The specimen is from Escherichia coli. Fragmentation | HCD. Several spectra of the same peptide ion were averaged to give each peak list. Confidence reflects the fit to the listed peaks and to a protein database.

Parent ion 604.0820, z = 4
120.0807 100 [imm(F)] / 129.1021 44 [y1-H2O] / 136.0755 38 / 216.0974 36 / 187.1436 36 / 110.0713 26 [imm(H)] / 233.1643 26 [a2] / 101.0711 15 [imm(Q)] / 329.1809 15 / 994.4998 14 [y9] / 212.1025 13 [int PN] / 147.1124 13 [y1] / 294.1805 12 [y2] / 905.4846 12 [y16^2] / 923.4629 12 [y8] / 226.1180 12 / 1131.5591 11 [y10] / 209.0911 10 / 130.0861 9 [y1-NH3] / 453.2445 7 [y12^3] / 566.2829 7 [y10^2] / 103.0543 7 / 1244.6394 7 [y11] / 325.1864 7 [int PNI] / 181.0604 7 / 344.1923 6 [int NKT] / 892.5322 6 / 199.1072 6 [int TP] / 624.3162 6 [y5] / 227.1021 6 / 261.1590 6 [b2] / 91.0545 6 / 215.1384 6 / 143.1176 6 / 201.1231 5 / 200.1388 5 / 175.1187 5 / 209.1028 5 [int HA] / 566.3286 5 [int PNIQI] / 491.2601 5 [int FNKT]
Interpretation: LFNKTPNIQIIHAGLEC[Carbamidomethyl]GLFK (confidence 0.99)
PTMs: carbamidomethylation on C17 | Elemental formula: C111H177N29O29S